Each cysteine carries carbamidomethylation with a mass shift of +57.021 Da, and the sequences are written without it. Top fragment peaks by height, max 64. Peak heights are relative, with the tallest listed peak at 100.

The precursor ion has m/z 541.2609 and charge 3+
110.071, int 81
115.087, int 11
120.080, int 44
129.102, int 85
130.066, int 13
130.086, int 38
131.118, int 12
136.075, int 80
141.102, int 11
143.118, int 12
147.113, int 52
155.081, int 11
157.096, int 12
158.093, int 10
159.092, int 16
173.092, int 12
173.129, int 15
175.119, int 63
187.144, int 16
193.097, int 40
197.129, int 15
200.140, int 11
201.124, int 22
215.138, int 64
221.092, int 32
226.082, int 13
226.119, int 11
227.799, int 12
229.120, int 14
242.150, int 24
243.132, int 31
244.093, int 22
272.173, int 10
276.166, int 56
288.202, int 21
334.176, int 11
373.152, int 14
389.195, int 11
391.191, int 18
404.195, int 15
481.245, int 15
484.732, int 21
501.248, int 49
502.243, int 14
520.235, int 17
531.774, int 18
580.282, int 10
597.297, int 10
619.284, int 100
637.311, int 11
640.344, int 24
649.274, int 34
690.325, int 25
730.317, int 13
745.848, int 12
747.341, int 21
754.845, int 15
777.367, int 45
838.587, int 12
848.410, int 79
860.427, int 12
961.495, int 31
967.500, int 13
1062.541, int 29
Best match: LEADMTLAKEESER
Estimated probability: 0.99
Modified residues: none
Elemental formula: C66H112N18O27S
Precursor mass error: -3.5 ppm
Backbone bonds with an ion: 11 of 13
Protein match: Centrosomal protein of 131 kDa (Cep131, Q62036)
Position in protein: 884-897
Precursor neutral mass: 1620.761 Da
Peak labels: 158.09 y(1)-NH3, 175.12 y(1), 215.14 a(2), 243.13 b(2), 389.20 y(6)++, 391.19 y(3), 481.25 y(8)++, 520.24 y(4), 531.77 y(9)++, 597.30 y(10)++, 649.27 y(5), 690.33 y(12)++, 745.85 y(13)-H2O++, 754.85 y(13)++, 777.37 y(6), 848.41 y(7), 961.50 y(8), 1062.54 y(9)
Apparently also in the isolation window: GYLQPMDTR, 2+, precursor 540.76. Ions: 221.09 b(2), 276.17 y(2), 334.18 b(3), 619.28 y(5), 747.34 y(6), 860.43 y(7)

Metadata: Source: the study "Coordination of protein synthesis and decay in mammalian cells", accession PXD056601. The sample was sourced from Mus musculus. Protease for the digest: trypsin. Fragment spectra were generated by HCD and measured on Orbitrap Exploris 480.